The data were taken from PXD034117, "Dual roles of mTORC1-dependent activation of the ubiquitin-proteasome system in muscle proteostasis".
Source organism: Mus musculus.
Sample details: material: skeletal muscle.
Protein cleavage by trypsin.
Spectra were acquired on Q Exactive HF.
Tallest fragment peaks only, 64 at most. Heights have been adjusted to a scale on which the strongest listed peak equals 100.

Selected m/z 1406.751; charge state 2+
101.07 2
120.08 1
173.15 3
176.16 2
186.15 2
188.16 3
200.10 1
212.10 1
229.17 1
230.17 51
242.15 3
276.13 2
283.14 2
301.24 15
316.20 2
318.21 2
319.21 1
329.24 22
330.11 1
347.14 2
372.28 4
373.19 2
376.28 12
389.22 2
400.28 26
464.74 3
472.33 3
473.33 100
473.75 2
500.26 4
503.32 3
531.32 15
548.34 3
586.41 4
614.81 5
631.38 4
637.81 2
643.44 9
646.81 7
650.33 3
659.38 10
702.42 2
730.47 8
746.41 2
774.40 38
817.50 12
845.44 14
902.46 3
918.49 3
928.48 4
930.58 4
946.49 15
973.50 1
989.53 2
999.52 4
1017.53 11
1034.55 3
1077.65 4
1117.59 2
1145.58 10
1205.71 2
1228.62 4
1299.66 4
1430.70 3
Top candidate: [TMT6plex]-VAMQDATAQM[Oxidation]AMLQFISSGLPK[TMT6plex] - likely; [TMT6plex]-VAMQDATAQMAM[Oxidation]LQFISSGLPK[TMT6plex] - unlikely
Protein's organism: Mus musculus
Peak labels, assuming the first: 101.07 -> immonium Q, 120.08 -> immonium F, 200.10 -> AQ internal, 230.17 -> whole tag, 242.15 -> LQ internal, 276.13 -> QF internal, 301.24 -> a1, 329.24 -> b1, 347.14 -> AQM[Oxidation] internal, 372.28 -> a2, 373.19 -> MLQ internal, 376.28 -> y1, 389.22 -> LQF internal, 400.28 -> b2, 473.33 -> y2, 503.32 -> a3, 531.32 -> b3, 586.41 -> y3, 631.38 -> a4, 643.44 -> y4, 659.38 -> b4, 730.47 -> y5, 746.41 -> a5, 774.40 -> b5, 817.50 -> y6, 845.44 -> b6, 918.49 -> a7, 928.48 -> b7-H2O, 930.58 -> y7, 946.49 -> b7, 989.53 -> a8, 999.52 -> b8-H2O, 1017.53 -> b8, 1077.65 -> y8, 1117.59 -> a9, 1145.58 -> b9, 1205.71 -> y9, 1228.62 -> b10-CH4SO, 1299.66 -> b11-CH4SO, 1430.70 -> b12-CH4SO